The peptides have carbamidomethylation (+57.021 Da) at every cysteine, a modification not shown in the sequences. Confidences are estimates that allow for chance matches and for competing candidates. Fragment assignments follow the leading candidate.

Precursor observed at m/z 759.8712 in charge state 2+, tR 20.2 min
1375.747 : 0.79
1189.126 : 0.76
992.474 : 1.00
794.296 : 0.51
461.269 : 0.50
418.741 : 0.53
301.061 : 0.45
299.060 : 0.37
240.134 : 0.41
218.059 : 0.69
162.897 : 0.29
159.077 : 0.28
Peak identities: {"461.269": "y4", "992.474": "y9", "218.059": "b2 +GC"}
Best candidate: GCLPVSGSYHGEKK
Reliability: toss-up
Observed mass: 1517.728 Da

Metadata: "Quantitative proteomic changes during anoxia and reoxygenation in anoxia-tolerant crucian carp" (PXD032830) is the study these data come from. The sample: organism: Carassius carassius. The protease here was trypsin. Data were collected on Q Exactive.